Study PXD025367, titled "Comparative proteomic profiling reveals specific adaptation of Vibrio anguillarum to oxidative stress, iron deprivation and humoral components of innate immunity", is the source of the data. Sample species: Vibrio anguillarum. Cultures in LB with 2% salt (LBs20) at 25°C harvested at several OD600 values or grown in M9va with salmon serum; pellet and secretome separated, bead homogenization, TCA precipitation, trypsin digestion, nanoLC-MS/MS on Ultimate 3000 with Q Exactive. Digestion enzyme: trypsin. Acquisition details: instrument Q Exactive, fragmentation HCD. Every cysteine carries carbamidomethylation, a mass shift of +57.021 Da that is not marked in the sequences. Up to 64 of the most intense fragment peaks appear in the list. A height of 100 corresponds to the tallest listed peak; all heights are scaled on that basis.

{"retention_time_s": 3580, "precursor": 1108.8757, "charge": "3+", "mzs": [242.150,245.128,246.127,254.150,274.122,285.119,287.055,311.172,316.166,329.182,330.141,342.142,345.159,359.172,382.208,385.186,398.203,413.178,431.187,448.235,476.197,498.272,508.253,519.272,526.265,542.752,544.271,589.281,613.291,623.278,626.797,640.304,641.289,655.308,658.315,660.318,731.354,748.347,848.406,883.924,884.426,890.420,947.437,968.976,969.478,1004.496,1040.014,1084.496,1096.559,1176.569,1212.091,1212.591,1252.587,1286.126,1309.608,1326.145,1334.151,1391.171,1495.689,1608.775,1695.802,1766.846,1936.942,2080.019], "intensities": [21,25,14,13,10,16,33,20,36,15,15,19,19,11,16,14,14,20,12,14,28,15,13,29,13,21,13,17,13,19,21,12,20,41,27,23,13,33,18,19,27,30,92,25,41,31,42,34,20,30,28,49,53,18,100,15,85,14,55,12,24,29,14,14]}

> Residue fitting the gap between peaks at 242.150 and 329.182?
Taking the difference yields 87.032, in agreement with serine (S), residue mass 87.032.

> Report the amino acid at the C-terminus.
Arginine (R)

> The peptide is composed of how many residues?
The peptide has 34 residues.

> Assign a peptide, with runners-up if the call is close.
LAGSSGANPFACIAAGIASLWGPAHGGANEACLR
Probability correct: 99%
Alternative assignments: none

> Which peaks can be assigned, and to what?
{"242.150": "b3", "245.128": "internal PF", "246.127": "internal CI-28", "274.122": "internal CI", "311.172": "b4-18", "316.166": "internal PFA", "329.182": "b4", "330.141": "internal SGAN", "345.159": "internal ACI", "359.172": "internal NPF", "398.203": "b5-18", "448.235": "y3", "476.197": "internal PFAC", "519.272": "y4", "526.265": "b7-18", "542.752": "y10^2", "544.271": "b7", "589.281": "internal PFACI", "626.797": "y12^2", "640.304": "b8-18", "641.289": "b8-17", "655.308": "y13^2", "658.315": "b8", "660.318": "internal PFACIA", "748.347": "y14^2", "848.406": "y16^2", "883.924": "y17^2", "884.426": "b10-18", "890.420": "y8", "947.437": "y9", "968.976": "y19^2", "969.478": "y19^2 M+1", "1004.496": "y20^2", "1040.014": "y21^2", "1084.496": "y10", "1096.559": "y22^2", "1176.569": "y23^2", "1212.091": "y24^2", "1212.591": "y24^2 M+1", "1252.587": "y12", "1309.608": "y13", "1334.151": "y26^2", "1391.171": "y27^2", "1495.689": "y14", "1608.775": "y15", "1695.802": "y16", "1766.846": "y17", "1936.942": "y19"}

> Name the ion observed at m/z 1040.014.
The ion observed at m/z 1040.014 is y21^2. It represents the last 21 residues (AAGIASLWGPAHGGANEACLR), charge 2+.

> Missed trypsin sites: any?
None were missed.

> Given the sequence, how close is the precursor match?
The error is +3.7 ppm, given a calculated m/z of 1108.8715.

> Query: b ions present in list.
b3, b4, b7 and b8.